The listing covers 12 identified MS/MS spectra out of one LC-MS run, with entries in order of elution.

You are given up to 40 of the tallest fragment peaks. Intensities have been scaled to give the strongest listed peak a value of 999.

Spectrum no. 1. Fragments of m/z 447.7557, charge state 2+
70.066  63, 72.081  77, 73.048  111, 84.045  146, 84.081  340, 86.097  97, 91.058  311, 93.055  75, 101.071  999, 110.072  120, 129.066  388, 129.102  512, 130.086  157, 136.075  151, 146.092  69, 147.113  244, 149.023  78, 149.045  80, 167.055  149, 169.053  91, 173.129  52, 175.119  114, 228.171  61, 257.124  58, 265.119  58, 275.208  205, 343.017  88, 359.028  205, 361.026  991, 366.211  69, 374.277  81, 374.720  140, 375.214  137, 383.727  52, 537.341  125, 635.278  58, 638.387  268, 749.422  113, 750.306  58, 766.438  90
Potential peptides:
- GAQTYVKK, very high, 99%
Bonds covered: 6 of 7
Organism: Saccharomyces cerevisiae
Precursor neutral mass: 893.497 Da
Assigned peaks: y1 (147.113); y2 (275.208); y3 (374.277); y4 (537.341); y5 (638.387); y6++ (383.727); b2 (129.066); b3 (257.124); y1-H2O (129.102); y1-NH3 (130.086); y6-NH3 (749.422); y6-H2O++ (374.720); y6-NH3++ (375.214); a2 (101.071); int VK (228.171); int TY (265.119); immonium V (72.081); immonium Q-NH3 (84.045); immonium K-NH3 (84.081); immonium Y (136.075)

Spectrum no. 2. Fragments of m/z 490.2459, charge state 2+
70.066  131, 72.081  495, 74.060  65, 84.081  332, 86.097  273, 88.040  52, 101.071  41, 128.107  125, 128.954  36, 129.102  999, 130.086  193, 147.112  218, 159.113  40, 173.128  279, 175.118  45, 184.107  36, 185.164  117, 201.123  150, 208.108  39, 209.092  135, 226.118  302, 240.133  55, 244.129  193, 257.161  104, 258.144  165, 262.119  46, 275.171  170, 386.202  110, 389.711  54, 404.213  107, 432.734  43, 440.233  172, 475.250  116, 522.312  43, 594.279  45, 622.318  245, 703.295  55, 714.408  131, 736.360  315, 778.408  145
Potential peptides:
- DKNFAEQK, very high, 99%
Bonds covered: 7 of 7
Organism: Saccharomyces cerevisiae
Precursor neutral mass: 978.477 Da
Assigned peaks: y1 (147.112); y2 (275.171); y3 (404.213); y4 (475.250); y5 (622.318); y6 (736.360); y7++ (432.734); b2 (244.129); y1-H2O (129.102); y1-NH3 (130.086); y2-H2O (257.161); y2-NH3 (258.144); y3-H2O (386.202); b2-H2O (226.118); a1 (88.040); immonium K-NH3 (84.081); immonium Q (101.071)

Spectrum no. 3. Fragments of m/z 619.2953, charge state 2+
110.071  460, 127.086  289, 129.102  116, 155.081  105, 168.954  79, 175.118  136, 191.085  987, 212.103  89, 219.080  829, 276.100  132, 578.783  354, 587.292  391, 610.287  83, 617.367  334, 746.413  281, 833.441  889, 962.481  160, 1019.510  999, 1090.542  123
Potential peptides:
- M[Oxidation]AGESESNLRK, very high, 99%
Bonds covered: 6 of 10
Organism: Saccharomyces cerevisiae
Precursor neutral mass: 1236.576 Da
Assigned peaks: y5 (617.367); y6 (746.413); y7 (833.441); y8 (962.481); y9 (1019.510); y10 (1090.542); b2 (219.080); b3 (276.100); y1-H2O (129.102); b2-CH4SO (155.081); b3-CH4SO (212.103); a2 (191.085); precursor-CH4SO++ (587.292); precursor-H2O++ (610.287)

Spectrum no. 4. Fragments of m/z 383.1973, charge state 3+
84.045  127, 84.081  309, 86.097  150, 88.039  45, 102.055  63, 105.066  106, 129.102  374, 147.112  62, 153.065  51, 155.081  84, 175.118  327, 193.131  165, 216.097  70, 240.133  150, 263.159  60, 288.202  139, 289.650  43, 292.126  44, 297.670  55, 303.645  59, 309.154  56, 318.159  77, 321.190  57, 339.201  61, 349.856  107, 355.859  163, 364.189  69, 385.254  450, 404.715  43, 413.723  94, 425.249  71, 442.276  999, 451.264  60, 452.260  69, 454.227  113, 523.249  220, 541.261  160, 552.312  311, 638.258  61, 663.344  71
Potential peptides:
- EKVDSM[Oxidation]GPIR, high, 90%
Bonds covered: 4 of 9
Organism: Saccharomyces cerevisiae
Precursor neutral mass: 1146.570 Da
Assigned peaks: y1 (175.118); y2 (288.202); y3 (385.254); y3++ (193.131); y4 (442.276); y4-NH3 (425.249); b2-H2O (240.133); b3-H2O (339.201); b4-H2O (454.227); b5-H2O (541.261); a1 (102.055); int GP (155.081); immonium E-H2O (84.045); immonium K-NH3 (84.081); immonium L/I (86.097); immonium D (88.039)

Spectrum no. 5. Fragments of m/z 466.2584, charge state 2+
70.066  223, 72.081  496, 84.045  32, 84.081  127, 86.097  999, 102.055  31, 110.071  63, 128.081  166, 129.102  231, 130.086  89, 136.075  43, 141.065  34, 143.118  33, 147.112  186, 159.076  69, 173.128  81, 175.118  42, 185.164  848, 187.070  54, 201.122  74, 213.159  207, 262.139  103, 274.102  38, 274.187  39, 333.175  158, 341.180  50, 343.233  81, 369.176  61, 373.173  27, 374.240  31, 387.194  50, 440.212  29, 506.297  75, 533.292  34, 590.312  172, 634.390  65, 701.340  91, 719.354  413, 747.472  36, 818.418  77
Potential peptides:
- LVEGSIADK, very high, 99%
Bonds covered: 7 of 8
Organism: Saccharomyces cerevisiae
Precursor neutral mass: 930.502 Da
Assigned peaks: y1 (147.112); y2 (262.139); y3 (333.175); y5 (533.292); y6 (590.312); y7 (719.354); y8 (818.418); b2 (213.159); y1-H2O (129.102); y1-NH3 (130.086); y7-H2O (701.340); a2 (185.164); int EG-CO (159.076); int SI-CO (173.128); int EG (187.070); int SI (201.122); int EGS (274.102); int VEGS (373.173); immonium V (72.081); immonium E-H2O (84.045); immonium K-NH3 (84.081); immonium L/I (86.097); immonium E (102.055)

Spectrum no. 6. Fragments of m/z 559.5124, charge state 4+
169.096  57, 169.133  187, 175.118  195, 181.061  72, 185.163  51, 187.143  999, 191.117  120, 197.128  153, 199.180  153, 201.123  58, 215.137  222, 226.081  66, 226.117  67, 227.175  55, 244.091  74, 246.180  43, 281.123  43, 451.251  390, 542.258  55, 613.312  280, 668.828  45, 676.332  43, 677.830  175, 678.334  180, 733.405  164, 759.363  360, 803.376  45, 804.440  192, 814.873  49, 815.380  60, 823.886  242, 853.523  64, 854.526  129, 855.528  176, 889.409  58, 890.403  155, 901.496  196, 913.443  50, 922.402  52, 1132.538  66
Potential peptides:
- TIENMEYEGEHHASYLRR, high, 90%
Bonds covered: 7 of 17
Organism: Saccharomyces cerevisiae
Precursor neutral mass: 2234.020 Da
Assigned peaks: y1 (175.118); y10++ (613.312); y11++ (677.830); y12++ (759.363); y13++ (823.886); y14++ (889.409); b2 (215.137); y11-H2O++ (668.828); y13-H2O++ (814.873); y13-NH3++ (815.380); b2-H2O (197.128); a2 (187.143); int EN-H2O (226.081); int EN (244.091); y11++ 13C (678.334)

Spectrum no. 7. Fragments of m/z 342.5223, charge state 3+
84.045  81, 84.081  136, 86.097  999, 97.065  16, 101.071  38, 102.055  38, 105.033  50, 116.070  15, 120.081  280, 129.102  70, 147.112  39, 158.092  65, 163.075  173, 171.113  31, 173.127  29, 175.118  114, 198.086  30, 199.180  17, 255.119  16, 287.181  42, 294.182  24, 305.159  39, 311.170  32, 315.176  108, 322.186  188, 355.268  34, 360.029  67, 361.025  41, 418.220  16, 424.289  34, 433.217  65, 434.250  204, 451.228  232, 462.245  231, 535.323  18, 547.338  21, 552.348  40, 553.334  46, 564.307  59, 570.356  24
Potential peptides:
- RGTFLEFR, very high, 99%
Bonds covered: 5 of 7
Organism: Saccharomyces cerevisiae
Precursor neutral mass: 1024.545 Da
Assigned peaks: y1 (175.118); y2 (322.186); y3 (451.228); y4 (564.307); b3 (315.176); b3++ (158.092); b4 (462.245); y2-NH3 (305.159); y3-H2O (433.217); a3 (287.181); a4 (434.250); immonium E-H2O (84.045); immonium L/I (86.097); immonium E (102.055); immonium F (120.081)

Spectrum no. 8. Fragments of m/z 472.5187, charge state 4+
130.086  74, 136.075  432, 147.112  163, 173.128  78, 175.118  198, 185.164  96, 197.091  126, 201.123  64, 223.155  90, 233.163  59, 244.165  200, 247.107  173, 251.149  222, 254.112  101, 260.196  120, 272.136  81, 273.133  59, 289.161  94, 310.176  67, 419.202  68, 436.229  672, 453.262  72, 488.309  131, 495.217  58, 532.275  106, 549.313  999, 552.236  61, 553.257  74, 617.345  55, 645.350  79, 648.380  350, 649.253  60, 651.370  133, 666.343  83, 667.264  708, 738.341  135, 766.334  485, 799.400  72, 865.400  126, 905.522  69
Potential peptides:
- KMTPALNRPVLLENYK, high, 90%
Bonds covered: 4 of 15
Organism: Saccharomyces cerevisiae
Precursor neutral mass: 1886.046 Da
Assigned peaks: y1 (147.112); y2 (310.176); y4 (553.257); y5 (666.343); y1-NH3 (130.086); immonium Y (136.075)
Apparently also in the isolation window: HLEDGDVVLFNR [z=3] - y1 (175.118); b2 (251.149); y2 (289.161); y3 (436.229); b4 (495.217); y4 (549.313); y5 (648.380); b6 (667.264); b7 (766.334); b8 (865.400)

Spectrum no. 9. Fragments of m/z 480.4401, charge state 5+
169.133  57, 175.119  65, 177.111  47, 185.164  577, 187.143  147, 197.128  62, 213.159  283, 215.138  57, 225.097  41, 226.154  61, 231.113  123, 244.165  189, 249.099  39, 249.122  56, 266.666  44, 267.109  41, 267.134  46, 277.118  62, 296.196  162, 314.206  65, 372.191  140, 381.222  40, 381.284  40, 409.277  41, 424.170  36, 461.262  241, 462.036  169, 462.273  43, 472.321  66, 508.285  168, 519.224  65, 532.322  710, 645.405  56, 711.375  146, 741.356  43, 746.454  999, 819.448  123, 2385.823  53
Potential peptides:
- EFLM[Oxidation]AEIEHFVDPLDKSHPK, high, 90%
Bonds covered: 5 of 19
Organism: Saccharomyces cerevisiae
Precursor neutral mass: 2397.164 Da
Assigned peaks: y2 (244.165); y3 (381.222); y6 (711.375); y8++ (461.262); b2 (277.118); y2-H2O (226.154); b3-H2O (372.191); b4-H2O (519.224); a2 (249.122)

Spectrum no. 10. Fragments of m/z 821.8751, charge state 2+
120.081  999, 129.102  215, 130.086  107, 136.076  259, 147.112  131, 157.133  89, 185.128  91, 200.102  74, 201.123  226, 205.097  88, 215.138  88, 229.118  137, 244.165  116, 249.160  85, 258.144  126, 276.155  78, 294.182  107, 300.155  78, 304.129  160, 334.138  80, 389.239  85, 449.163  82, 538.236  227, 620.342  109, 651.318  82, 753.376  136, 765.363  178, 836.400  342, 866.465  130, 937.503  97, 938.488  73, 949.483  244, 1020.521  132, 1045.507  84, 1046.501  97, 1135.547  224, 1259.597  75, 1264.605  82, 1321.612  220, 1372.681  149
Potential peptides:
- SSFGEDALANLC[Methylthio]IEK, very high, 99%
Bonds covered: 11 of 14
Organism: Saccharomyces cerevisiae
Precursor neutral mass: 1641.736 Da
Assigned peaks: y1 (147.112); y2 (276.155); y3 (389.239); y4 (538.236); y5 (651.318); y6 (765.363); y7 (836.400); y8 (949.483); y9 (1020.521); y10 (1135.547); y12 (1321.612); y1-H2O (129.102); y1-NH3 (130.086); y2-H2O (258.144); b3-H2O (304.129); int AL-CO (157.133); int AL (185.128); int FG (205.097); int DAL (300.155); int FGE (334.138); int FGED (449.163); immonium F (120.081)

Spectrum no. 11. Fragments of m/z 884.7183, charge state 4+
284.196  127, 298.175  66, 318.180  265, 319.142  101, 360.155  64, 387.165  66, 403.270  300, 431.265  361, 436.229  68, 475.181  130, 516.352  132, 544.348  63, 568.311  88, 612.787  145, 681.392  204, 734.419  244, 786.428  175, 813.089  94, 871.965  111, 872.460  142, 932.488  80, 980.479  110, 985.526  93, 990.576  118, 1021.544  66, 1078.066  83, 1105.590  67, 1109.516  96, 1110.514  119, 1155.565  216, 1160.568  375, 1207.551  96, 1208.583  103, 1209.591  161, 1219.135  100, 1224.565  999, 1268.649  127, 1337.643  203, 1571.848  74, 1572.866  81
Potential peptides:
- KNPEVLPFDDIINANIGNPQQLDQKPLTFTR, high, 90%
Bonds covered: 11 of 30
Organism: Saccharomyces cerevisiae
Precursor neutral mass: 3534.844 Da
Assigned peaks: y6 (734.419); y8 (990.576); y9 (1105.590); y13 (1571.848); y13++ (786.428); y15++ (871.965); y17++ (985.526); y19++ (1078.066); b5 (568.311); b6 (681.392); b10 (1155.565); b11 (1268.649); int PFD (360.155); int PFDD (475.181); y15++ 13C (872.460)

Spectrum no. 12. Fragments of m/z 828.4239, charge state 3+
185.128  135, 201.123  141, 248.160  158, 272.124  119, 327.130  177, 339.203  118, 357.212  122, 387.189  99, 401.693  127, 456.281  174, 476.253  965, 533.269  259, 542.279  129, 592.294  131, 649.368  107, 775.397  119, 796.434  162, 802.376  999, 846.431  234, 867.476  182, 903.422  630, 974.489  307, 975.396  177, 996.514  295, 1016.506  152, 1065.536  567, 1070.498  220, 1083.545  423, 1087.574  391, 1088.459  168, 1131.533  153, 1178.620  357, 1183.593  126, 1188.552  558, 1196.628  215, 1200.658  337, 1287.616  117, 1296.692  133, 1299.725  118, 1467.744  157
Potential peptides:
- IALVHDFAESLVGDITPNDPMTK, very high, 99%
Bonds covered: 14 of 22
Organism: Saccharomyces cerevisiae
Precursor neutral mass: 2482.250 Da
Assigned peaks: y2 (248.160); y4 (476.253); y7 (802.376); y7++ (401.693); y8 (903.422); y9 (1016.506); y10 (1131.533); y11 (1188.552); y12 (1287.616); b2 (185.128); b6 (649.368); b7 (796.434); b8 (867.476); b9 (996.514); b10 (1083.545); b10++ (542.279); b11 (1196.628); b14 (1467.744); b10-H2O (1065.536); b10-H2O++ (533.269); b11-H2O (1178.620); int SL (201.123); int VGD (272.124); int PND (327.130); int SLVG (357.212); int GDIT (387.189)

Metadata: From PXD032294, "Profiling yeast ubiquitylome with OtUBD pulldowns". Material from Saccharomyces cerevisiae was analysed. Experimental condition: material: whole cell lysate, affinity pulldown eluate; medium: YPD; time: mid-exponential phase. The digest was prepared with trypsin. The instrument was Q Exactive.